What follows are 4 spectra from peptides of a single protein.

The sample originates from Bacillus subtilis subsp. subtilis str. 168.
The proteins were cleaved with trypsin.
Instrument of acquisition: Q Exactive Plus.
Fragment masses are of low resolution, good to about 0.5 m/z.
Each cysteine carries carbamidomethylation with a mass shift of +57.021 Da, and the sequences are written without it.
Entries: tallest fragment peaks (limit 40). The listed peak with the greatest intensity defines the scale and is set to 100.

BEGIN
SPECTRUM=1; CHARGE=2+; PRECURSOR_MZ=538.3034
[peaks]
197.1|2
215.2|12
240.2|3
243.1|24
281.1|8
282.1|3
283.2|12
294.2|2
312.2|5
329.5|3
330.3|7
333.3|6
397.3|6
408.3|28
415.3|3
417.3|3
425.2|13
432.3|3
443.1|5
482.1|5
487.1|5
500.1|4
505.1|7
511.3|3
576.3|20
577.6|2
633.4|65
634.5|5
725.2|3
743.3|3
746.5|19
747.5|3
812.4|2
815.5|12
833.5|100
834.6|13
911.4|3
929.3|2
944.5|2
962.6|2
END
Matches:
* LESLGGSVSVK [very high, 99%]
Peak labels:
  215.2 a2
  243.1 b2
  312.2 b3-18
  330.3 b3
  333.3 y3
  408.3 y9-18^2+
  417.3 y9^2+
  425.2 b4-18
  432.3 y4
  443.1 b4
  576.3 y6
  633.4 y7
  634.5 y7 isotope
  743.3 b8
  746.5 y8
  747.5 y8 isotope
  812.4 b9-18
  815.5 y9-18
  833.5 y9
  834.6 y9 isotope
  944.5 y10-18
  962.6 y10

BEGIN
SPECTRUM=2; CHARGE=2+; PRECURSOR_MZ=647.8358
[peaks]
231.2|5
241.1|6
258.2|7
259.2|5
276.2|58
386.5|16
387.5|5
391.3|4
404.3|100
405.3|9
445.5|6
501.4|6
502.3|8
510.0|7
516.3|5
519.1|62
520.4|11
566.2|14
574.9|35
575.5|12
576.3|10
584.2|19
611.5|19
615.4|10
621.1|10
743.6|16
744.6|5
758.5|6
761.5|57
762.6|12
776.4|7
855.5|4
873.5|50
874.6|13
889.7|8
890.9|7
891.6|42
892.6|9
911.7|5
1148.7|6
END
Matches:
* EEFKIEDTRK [very high, 99%]
Peak labels:
  231.2 a2
  241.1 b2-18
  386.5 y3-18
  387.5 y3-18 isotope
  404.3 y3
  405.3 y3 isotope
  445.5 y7^2+
  501.4 y4-18
  502.3 y4-17
  510.0 y8-18^2+
  516.3 b4-18
  519.1 y8^2+ or y4
  574.9 b9^2+
  743.6 y6-18
  758.5 b6-18
  761.5 y6
  762.6 y6 isotope
  776.4 b6
  873.5 b7-18
  889.7 y7
  891.6 b7
  892.6 b7 isotope

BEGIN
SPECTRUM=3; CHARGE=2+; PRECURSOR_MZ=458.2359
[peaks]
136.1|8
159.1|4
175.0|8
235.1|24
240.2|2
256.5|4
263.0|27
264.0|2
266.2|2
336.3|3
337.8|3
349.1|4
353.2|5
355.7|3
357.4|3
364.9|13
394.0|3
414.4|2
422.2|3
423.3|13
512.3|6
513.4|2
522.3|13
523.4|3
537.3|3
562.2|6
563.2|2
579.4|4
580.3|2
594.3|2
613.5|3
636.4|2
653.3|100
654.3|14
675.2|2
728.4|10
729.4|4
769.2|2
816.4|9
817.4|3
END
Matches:
* VYMVFEK [very high, 99%]
Peak labels:
  136.1 imm(Y)
  235.1 a2
  263.0 b2
  423.3 y3
  522.3 y4
  523.4 y4 isotope
  636.4 y5-17
  653.3 y5
  654.3 y5 isotope
  769.2 b6
  816.4 y6
  817.4 y6 isotope

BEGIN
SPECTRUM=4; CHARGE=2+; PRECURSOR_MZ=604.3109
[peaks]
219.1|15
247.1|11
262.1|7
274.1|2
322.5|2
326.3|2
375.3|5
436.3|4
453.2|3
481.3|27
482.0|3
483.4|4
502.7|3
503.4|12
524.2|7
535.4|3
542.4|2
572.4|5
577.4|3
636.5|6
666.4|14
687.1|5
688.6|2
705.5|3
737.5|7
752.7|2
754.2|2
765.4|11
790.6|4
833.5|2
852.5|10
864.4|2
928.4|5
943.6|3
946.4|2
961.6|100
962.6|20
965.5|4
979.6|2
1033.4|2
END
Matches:
* M(ox)VPVETVFNR [very high, 99%]
Peak labels:
  219.1 a2
  247.1 b2
  326.3 b3-18
  436.3 y3
  481.3 y8^2+
  535.4 y4
  572.4 b5
  636.5 y5
  765.4 y6
  943.6 y8-18
  961.6 y8
  962.6 y8 isotope
  1033.4 b9

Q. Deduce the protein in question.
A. Chemotaxis protein CheA (cheA, P29072).

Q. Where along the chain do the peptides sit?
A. VYMVFEK (183-189), MVPVETVFNR (354-363), LESLGGSVSVK (513-523), EEFKIEDTRK (596-605).

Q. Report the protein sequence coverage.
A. The sequence coverage is 38 of 672 residues, equal to 6%.